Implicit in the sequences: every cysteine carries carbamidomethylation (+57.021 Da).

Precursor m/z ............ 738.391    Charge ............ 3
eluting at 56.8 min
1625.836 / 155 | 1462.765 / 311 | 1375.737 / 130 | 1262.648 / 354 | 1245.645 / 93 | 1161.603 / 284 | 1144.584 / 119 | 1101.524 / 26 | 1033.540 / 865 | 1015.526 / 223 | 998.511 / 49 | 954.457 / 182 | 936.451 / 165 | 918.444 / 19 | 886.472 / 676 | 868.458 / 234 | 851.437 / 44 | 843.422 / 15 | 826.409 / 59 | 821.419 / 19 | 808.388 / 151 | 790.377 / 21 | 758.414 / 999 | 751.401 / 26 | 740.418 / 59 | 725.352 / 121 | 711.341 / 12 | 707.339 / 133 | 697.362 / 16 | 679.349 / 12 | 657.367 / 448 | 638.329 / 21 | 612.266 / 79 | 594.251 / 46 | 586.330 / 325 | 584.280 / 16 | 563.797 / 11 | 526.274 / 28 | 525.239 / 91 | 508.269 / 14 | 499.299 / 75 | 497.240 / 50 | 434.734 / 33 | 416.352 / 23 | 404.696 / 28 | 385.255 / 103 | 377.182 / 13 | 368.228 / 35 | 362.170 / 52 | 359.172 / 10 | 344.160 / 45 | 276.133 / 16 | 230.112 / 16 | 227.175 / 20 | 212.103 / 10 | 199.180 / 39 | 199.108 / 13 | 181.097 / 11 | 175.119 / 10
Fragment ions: y1 at 175.119 | y3 at 385.255 | y4 at 499.299 | y5 at 586.330 | y6 at 657.367 | y7 at 758.414 | y8 at 886.472 | y9 at 1033.540 | y10 at 1161.603 | y11 at 1262.648 | y12 at 1375.737 | y13 at 1462.765 | y14 at 1625.836 | b2 at 227.175 | b6 at 751.401 | y3-NH3 at 368.228 | y8-H2O at 868.458 | y8-H2O^2+ at 434.734 | y9-H2O at 1015.526 | y9-H2O^2+ at 508.269 | a2 at 199.180 | int(PT-H2O) at 181.097 | int(PT) at 199.108 | int(NP) at 212.103 | int(TQ) at 230.112 | int(QF) at 276.133 | int(PTY-H2O) at 344.160 | int(TQF-H2O) at 359.172 | int(PTY) at 362.170 | int(TQF) at 377.182 | int(PTYYS) at 612.266 | int(PTYYSL) at 725.352
First choice: ILPTYYSLTQFQTASNPLR (99%)
Mods: none
Chemical formula: C102H157N25O30
Theoretical neutral mass: 2212.1528 Da
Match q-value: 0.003
Neutral mass: 2212.151 Da
Specificity: one end was not made by the enzyme
Order not fixed by the main ion series: P3-Y5, P17-L18

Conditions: Digestion was done with trypsin. Recorded on Q Exactive.